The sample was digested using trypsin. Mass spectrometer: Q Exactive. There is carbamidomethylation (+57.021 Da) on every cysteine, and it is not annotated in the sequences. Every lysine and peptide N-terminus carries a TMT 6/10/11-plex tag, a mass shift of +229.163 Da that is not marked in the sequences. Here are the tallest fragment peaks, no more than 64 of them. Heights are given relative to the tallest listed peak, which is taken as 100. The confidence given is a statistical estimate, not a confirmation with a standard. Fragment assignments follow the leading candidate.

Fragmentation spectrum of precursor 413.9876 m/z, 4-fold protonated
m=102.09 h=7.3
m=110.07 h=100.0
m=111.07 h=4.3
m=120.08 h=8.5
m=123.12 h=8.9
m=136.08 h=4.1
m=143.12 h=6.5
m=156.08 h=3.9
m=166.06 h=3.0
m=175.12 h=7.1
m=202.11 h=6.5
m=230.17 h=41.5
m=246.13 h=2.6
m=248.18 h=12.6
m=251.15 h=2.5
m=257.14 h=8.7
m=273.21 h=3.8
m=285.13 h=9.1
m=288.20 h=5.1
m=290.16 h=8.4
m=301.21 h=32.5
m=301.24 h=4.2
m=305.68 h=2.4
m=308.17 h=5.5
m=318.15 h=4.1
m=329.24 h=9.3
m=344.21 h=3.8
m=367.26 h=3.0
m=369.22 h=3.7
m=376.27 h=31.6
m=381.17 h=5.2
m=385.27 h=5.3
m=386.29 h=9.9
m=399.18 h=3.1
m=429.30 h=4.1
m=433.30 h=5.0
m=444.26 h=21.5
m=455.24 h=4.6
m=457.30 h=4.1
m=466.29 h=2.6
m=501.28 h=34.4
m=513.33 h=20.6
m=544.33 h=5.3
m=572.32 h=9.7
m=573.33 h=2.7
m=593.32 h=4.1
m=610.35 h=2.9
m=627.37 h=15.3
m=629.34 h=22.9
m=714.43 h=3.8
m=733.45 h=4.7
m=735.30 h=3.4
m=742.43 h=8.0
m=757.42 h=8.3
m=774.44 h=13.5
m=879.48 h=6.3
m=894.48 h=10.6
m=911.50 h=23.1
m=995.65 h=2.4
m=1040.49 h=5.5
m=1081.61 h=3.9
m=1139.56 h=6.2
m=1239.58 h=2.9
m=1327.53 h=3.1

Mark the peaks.
mz,ion
110.07,H immonium
111.07,H immonium M+1
120.08,F immonium
230.17,whole tag
251.15,int(IH)
257.14,int(HF-28)
285.13,int(HF)
301.24,a1
305.68,y3-17^2
308.17,int(GIH)
329.24,b1
376.27,y1
399.18,int(HFN)
444.26,b2
455.24,int(GIHF)
501.28,b3
513.33,y2
544.33,a4
572.32,b4
610.35,y3-17
627.37,y3
629.34,b5
714.43,a6
742.43,b6
757.42,y4-17
774.44,y4
879.48,b7
894.48,y5-17
911.50,y5
1081.61,y7

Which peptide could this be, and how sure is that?
VN(+0.98)GAGIHFNHK
Posterior probability: 0.99
Not ruled out: n/a

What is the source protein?
SPC3 (NEMVEDRAFT_v1g129977, A7SSI6), residues 416 to 426.

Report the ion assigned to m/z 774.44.
The peak at m/z 774.44 belongs to y4, i.e. the last 4 residues (FNHK), charge 1+.

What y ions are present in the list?
y1, y2, y3, y4, y5 and y7.

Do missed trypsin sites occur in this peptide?
No missed cleavages.